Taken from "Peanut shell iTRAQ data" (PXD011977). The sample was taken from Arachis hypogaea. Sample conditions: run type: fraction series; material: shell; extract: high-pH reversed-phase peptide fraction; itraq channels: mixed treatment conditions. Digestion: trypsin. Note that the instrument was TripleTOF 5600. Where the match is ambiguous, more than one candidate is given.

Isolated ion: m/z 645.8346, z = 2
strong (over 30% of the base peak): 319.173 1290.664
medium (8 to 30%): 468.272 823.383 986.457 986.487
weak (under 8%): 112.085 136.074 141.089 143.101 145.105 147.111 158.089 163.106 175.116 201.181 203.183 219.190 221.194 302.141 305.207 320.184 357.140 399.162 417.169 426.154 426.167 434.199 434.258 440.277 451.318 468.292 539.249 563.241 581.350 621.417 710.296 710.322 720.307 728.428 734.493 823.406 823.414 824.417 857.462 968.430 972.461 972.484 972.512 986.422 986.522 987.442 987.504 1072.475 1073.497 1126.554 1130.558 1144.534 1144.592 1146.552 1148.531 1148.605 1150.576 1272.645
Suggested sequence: (+304.21)-YLFEDGSR
Assignment confidence: 0.99
Other contenders: none close
Molecular formula: C51[13C]7H87N14[15N]O18
Monoisotopic mass: 1289.6559 Da
Precursor error: -0.9 ppm
Bonds covered: 6 of 7
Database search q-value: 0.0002
Species: Arachis hypogaea
Matched peaks:
319.173 → y3
468.272 → b1
823.383 → y7
175.116 → y1
434.199 → y4
710.322 → y6
972.484 → b5
440.277 → a1
158.089 → y1-NH3
581.350 → b2
563.241 → y5
728.428 → b3
857.462 → b4
417.169 → y4-NH3
302.141 → y3-NH3
136.074 → immonium Y
112.085 → immonium R-NH3